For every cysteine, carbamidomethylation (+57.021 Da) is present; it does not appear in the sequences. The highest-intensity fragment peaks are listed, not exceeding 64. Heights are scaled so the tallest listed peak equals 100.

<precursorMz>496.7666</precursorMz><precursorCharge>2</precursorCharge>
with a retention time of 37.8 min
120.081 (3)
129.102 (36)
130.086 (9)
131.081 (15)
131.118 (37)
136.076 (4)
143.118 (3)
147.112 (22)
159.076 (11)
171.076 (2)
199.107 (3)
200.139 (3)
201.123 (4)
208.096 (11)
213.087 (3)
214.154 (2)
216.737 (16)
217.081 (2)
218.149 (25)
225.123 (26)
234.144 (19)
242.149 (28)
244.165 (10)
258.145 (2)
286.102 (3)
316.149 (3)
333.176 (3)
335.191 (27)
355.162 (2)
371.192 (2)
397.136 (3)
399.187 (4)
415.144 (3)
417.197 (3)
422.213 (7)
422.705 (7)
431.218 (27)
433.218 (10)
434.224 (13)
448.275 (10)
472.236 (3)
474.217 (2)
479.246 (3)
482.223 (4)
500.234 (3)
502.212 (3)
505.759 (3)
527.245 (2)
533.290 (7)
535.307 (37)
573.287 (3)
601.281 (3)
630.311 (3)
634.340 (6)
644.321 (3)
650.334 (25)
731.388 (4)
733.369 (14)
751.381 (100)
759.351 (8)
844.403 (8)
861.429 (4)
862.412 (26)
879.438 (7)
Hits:
- IQTN[+0.9840]SLTSK (prob. 0.99)
Molecular formula: C41H73N11O17 | Theoretical neutral mass: 991.5186 Da | Error: +0.1 ppm | Share of listed intensity explained: 62% | Neutral mass: 991.519 Da | Residues the ladder does not order: none
Annotation:
* 129.102 = y1-H2O
* 130.086 = y1-NH3
* 147.112 = y1
* 201.123 = internal-SL
* 214.154 = a2
* 217.081 = internal-TN[+0.9840]
* 225.123 = b2-NH3
* 234.144 = y2
* 242.149 = b2
* 316.149 = internal-N[+0.9840]SL
* 335.191 = y3
* 417.197 = internal-TN[+0.9840]SL
* 431.218 = y8-H2O++
* 448.275 = y4
* 527.245 = b5-H2O
* 535.307 = y5
* 650.334 = y6
* 733.369 = y7-H2O
* 751.381 = y7
* 861.429 = y8-H2O
* 862.412 = y8-NH3
* 879.438 = y8

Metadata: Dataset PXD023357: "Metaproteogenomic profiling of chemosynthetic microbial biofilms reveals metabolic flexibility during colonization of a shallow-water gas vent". The sample: organism: microbial mat metagenome (Epsilon- and Gammaproteobacteria); material: filamentous microbial biofilm; setting: shallow-water marine gas vent, about 3 m depth; extract: total protein, Laemmli buffer and urea, in-gel trypsin digest; method: label-free nanoLC-MS/MS, C18, Q Exactive HF, data-dependent acquisition. Digestion protease: trypsin.